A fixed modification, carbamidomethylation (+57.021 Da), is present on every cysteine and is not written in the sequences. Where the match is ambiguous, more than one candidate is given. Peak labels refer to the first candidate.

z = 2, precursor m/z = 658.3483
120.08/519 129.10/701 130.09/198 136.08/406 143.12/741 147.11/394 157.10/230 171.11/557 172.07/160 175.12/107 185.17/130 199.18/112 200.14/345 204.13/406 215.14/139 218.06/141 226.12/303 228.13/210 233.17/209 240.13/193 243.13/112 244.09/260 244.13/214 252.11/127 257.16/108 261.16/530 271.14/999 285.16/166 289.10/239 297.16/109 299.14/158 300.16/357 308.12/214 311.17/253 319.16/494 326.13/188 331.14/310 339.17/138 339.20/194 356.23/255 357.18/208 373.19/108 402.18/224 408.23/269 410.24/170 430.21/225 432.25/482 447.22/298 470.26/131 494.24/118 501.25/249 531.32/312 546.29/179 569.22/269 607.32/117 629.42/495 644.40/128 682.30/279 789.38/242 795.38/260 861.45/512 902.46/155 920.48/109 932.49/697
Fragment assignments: y1 +K at 147.11; y2 +N at 261.16; y3 +F at 408.23; b3 +GMH at 326.13; b5 +NE at 569.22; b6 +I at 682.30; b7 +L at 795.38; y1-H2O at 129.10; y1-NH3 at 130.09; y2-NH3 at 244.13; b3-H2O at 308.12; immonium F at 120.08
Match: GMHNEILIFNK
Certainty: 99%
Modifications: none
Formula: C59H94N16O16S
Precursor mass error: +5.0 ppm
Explained intensity: 23%
Taxon: Fusobacterium nucleatum
Observed mass: 1314.682 Da
Likely interfering peptide: VGNIAGCIVIDGK, charge 2, m/z 658.36; its peaks: b2 at 157.10; y2 at 204.13; b3 at 271.14; y3 at 319.16; y4 at 432.25; y5 at 531.32; y6 at 644.40; y8 at 861.45; y9 at 932.49

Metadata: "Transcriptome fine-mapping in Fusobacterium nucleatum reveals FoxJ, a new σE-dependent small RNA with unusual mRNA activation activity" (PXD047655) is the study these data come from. Organism: Fusobacterium nucleatum subsp. nucleatum ATCC 23726. Recorded for this sample: strain: ATCC 23726; material: cells; genome: NZ_CP028109.1. Peptides were produced with trypsin as the protease. Fragmentation by HCD; spectra measured on Orbitrap Fusion.